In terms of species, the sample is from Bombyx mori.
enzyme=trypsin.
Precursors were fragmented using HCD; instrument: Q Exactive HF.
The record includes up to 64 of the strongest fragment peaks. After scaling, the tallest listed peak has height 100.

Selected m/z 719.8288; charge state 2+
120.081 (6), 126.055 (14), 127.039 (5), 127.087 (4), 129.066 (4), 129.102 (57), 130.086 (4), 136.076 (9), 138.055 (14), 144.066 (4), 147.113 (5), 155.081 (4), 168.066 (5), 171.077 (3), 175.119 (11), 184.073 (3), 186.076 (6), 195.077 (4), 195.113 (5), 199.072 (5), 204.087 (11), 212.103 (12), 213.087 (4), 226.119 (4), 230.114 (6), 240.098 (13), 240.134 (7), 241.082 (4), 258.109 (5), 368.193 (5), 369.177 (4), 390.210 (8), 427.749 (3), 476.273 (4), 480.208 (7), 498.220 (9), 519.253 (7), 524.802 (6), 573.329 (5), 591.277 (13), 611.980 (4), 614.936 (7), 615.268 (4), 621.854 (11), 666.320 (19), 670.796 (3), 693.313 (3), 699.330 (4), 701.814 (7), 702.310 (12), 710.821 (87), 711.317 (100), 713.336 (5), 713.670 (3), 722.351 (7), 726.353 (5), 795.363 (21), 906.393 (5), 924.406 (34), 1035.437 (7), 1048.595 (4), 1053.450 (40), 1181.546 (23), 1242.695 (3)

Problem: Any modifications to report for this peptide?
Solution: No modifications to list.

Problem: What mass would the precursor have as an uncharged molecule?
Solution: 1437.643 Da; that is (m/z − 1.00728) times 2.

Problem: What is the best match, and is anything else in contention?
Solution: QEKEEEFENTR (confidence 99%)

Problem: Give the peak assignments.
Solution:
immonium F: 120.081
y_1+: 175.119
a_2+: 230.114
b_2-H2O+: 240.098
b_2-NH3+: 241.082
b_2+: 258.109
b_3-H2O+: 368.193
b_3-NH3+: 369.177
y_3+: 390.210
b_4-NH3+: 498.220
y_4+: 519.253
y_9++: 591.277
y_5+: 666.320
parent-H2O++: 710.821
parent-NH3++: 711.317
y_6+: 795.363
y_7-H2O+: 906.393
y_7+: 924.406
y_8-H2O+: 1035.437
y_8+: 1053.450
y_9+: 1181.546

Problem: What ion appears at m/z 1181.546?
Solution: At m/z 1181.546: y_9+, corresponding to the last 9 residues (KEEEFENTR), charge 1+.